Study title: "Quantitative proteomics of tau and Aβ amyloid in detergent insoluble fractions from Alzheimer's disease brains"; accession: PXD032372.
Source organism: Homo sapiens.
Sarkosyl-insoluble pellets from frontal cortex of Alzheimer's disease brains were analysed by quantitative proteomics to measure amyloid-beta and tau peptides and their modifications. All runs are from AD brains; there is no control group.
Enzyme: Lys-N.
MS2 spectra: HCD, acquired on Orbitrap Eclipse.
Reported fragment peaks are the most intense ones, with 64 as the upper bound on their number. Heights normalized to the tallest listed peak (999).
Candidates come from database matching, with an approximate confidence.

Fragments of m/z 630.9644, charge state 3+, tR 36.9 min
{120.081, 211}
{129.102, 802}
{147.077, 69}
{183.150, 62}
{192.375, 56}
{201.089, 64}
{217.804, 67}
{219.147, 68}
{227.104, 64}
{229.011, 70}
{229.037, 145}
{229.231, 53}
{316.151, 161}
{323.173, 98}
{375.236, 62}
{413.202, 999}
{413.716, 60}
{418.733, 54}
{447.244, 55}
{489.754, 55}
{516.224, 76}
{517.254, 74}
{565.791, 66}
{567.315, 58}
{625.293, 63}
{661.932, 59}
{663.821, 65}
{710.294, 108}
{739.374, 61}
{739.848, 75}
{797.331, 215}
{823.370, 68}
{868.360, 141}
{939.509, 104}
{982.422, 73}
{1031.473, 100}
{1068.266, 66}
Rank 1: KFVKDFSGNASC(+57.02)HPPEA
ID confidence: good, 90%
Modifications: carbamidomethylation on C12
Theoretical neutral mass: 1889.8730 Da
Matched intensity: 47%
Bond coverage: 7 of 16
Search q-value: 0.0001
Taxon: Homo sapiens
Precursor neutral mass: 1889.871 Da
Assignments:
{120.081, 211} imm. F
{129.102, 802} n/a
{147.077, 69} n/a
{183.150, 62} n/a
{192.375, 56} n/a
{201.089, 64} y2-H2O
{217.804, 67} n/a
{219.147, 68} n/a
{227.104, 64} int. PE
{229.011, 70} n/a
{229.037, 145} n/a
{229.231, 53} n/a
{316.151, 161} y3
{323.173, 98} n/a
{375.236, 62} b3
{413.202, 999} y4
{413.716, 60} n/a
{418.733, 54} n/a
{447.244, 55} n/a
{489.754, 55} n/a
{516.224, 76} n/a
{517.254, 74} n/a
{565.791, 66} n/a
{567.315, 58} n/a
{625.293, 63} precursor-NH3(3+)
{661.932, 59} n/a
{663.821, 65} n/a
{710.294, 108} y6
{739.374, 61} n/a
{739.848, 75} b13(2+)
{797.331, 215} y7
{823.370, 68} n/a
{868.360, 141} y8
{939.509, 104} n/a
{982.422, 73} y9
{1031.473, 100} n/a
{1068.266, 66} n/a